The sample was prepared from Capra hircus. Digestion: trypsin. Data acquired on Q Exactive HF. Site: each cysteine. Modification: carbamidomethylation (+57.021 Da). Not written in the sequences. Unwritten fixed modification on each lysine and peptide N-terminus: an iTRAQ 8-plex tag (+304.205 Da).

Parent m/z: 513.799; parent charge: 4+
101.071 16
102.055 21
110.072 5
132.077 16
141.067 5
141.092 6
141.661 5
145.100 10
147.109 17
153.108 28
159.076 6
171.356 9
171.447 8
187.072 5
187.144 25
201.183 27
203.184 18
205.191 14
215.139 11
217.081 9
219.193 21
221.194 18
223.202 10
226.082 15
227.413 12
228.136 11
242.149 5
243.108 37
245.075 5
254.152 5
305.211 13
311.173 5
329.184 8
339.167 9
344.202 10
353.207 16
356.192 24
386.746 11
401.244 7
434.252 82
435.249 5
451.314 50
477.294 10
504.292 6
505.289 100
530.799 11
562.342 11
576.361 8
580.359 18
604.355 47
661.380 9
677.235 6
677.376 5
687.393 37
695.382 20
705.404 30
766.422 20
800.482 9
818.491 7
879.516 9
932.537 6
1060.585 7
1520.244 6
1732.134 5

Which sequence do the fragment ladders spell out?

In neutral form, the 4+ precursor at m/z 513.799 has a mass of 2051.167 Da.

y ions: C-terminus first, starting mass water plus a proton (19.018):
y1 451.314: +432.296 = K(+304.21)
y2 580.359: +129.045 = E
y3 695.382: +115.023 = D
y4 766.422: +71.040 = A
y5 879.516: +113.094 = L/I
What remains between the final y ion and the whole peptide (MH+)? 1172.66 = unidentified residues

The b ions, taken from the N-terminus, build up from a proton (1.007):
b1 434.252: +433.245 = E with the terminal +304.21
b2 505.289: +71.037 = A
b3 604.355: +99.066 = V
b4 705.404: +101.049 = T
b5 818.491: +113.087 = L/I
b6 932.537: +114.046 = N
b7 1060.585: +128.048 = Q

The complement of y 879.516 lies 113.08 from b 1060.585: L/I

We match the spectrum to EAVTINQLLADEK, calculated mass 2051.172 Da. The mass differences alone cannot distinguish L from I.

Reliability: very high
What each peak is:
- 101.07: imm(Q)
- 102.06: imm(E)
- 159.08: internal AD-CO
- 187.07: internal AD
- 187.14: internal TI-CO
- 215.14: internal TI
- 217.08: internal DE-CO
- 242.15: internal QL
- 243.11: internal NQ
- 245.08: internal DE
- 305.21: intact tag
- 356.19: internal INQ
- 434.25: b1
- 451.31: y1
- 477.29: a2
- 505.29: b2
- 562.34: y2-H2O
- 576.36: a3
- 580.36: y2
- 604.36: b3
- 677.38: y3-H2O
- 687.39: b4-H2O
- 695.38: y3
- 705.40: b4
- 766.42: y4
- 800.48: b5-H2O
- 818.49: b5
- 879.52: y5
- 932.54: b6
- 1060.59: b7